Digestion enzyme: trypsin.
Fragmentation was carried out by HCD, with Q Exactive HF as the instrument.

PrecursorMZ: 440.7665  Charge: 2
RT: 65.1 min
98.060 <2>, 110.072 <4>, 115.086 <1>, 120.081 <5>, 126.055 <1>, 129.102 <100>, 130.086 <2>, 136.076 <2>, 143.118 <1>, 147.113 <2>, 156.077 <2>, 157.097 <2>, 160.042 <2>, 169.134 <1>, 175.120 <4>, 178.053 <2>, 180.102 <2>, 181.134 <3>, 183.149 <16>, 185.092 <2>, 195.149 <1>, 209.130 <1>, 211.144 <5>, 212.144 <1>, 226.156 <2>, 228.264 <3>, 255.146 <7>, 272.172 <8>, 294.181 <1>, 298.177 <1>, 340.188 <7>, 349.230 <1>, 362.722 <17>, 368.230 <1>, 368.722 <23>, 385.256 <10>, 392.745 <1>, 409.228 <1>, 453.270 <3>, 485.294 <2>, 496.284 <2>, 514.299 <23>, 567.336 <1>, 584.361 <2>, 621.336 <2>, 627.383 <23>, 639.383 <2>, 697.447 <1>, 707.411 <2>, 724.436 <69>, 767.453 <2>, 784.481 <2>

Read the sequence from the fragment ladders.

Precursor neutral mass is 879.518 Da (m/z 440.7665, charge state 2+).

y series, read from the C-terminus, starting from water plus a proton (19.018):
y1 175.120: +156.102 = R
y2 272.172: +97.052 = P
y3 385.256: +113.084 = L/I
y4 514.299: +129.043 = E
y5 627.383: +113.084 = L/I
y6 724.436: +97.053 = P
From the last y ion up to MH+: 156.09 = V with the terminal +57.02

The match is [+57.0215]-VPIEIPR (calculated mass 879.518 Da). The masses do not tell L from I, so that choice is not read from the ladders.

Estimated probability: 90%
Assignments: 175.120 (y1), 272.172 (y2), 385.256 (y3), 514.299 (y4), 627.383 (y5), 724.436 (y6), 362.722 (y6^2), 157.097 (b1), 255.146 (y2-NH3), 368.230 (y3-NH3), 707.411 (y6-NH3), 129.102 (a1), 226.156 (a2), 183.149 (internal-PI-CO), 211.144 (internal-PI), 340.188 (internal-PIE), 453.270 (internal-PIEI)